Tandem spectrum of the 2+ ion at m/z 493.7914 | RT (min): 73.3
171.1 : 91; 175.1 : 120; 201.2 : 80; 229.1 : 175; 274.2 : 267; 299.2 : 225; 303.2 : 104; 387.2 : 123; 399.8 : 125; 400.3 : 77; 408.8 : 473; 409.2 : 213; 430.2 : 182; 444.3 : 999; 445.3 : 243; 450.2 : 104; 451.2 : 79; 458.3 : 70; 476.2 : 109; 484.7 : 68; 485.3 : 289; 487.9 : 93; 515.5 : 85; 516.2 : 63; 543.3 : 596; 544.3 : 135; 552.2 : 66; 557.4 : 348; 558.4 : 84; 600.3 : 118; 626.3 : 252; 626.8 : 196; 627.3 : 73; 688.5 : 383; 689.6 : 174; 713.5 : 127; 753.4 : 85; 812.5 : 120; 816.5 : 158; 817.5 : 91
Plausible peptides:
- VAQMLGLVR | 99%
Formula: C43H79N13O11S
Precursor error: -6.1 ppm
Intensity explained: 69%
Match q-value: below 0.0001
Protein's organism: Prymnesium parvum
Measured neutral mass: 985.568 Da
Fragment ions: {"444.3": "y4", "543.3": "b5", "408.8": "y7 2+", "688.5": "y6", "557.4": "y5", "274.2": "y2", "445.3": "y4 M+1", "299.2": "b3", "430.2": "b4", "689.6": "y6 M+1", "816.5": "y7", "544.3": "b5 M+1", "713.5": "b7", "387.2": "y3", "175.1": "y1", "812.5": "b8", "600.3": "b6", "171.1": "b2", "817.5": "y7 M+1", "558.4": "y5 M+1", "484.7": "p-H2O 2+"}

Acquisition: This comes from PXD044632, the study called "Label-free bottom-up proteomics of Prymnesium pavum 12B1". The sample under study is from Prymnesium parvum. Sample conditions: strain: 12B1; material: lyophilized cell pellet; extract: tryptic peptides (urea/SDS lysate). The digestion used trypsin. The fragmentation method was CID, and the measurements were made on Orbitrap Fusion. MS2 resolution: low (0.5 m/z tolerance).